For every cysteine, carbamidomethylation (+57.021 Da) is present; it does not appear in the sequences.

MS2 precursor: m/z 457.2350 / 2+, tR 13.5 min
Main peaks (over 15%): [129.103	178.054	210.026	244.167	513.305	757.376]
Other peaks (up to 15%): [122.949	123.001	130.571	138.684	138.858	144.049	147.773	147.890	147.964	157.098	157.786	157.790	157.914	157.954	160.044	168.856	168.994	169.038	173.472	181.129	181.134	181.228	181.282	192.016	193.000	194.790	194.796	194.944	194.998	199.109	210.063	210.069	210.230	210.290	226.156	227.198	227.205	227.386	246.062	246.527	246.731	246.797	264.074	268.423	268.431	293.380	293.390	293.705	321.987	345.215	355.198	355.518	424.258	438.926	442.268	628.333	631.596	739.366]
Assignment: GVEDAPTPK, secure, 99%
Formula: C39H64N10O15 | Precursor error: +0.2 ppm | Matched intensity: 36% | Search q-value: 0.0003 | From protein: Polyribonucleotide nucleotidyltransferase (pnp, Q1PVN2) | Neutral mass: 912.455 Da | Residues the ladder does not order: G1-V2, P8-K9
Peak annotations:
mz,ion
129.103,a2
757.376,y7
244.167,y2
513.305,y5
157.098,b2
628.333,y6
442.268,y4
424.258,y4-H2O
739.366,y7-H2O
345.215,y3
226.156,y2-H2O

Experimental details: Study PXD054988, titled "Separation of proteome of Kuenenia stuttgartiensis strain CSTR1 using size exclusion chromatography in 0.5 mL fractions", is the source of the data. Sampled organism(s): Candidatus Kuenenia stuttgartensis. Experimental condition: run type: fraction series; strain: CSTR1; material: cell extract; extract: size exclusion fraction F4 (0.5 mL); fraction: F4. Proteolytic enzyme: trypsin. Spectra from Orbitrap Fusion, fragmentation method HCD.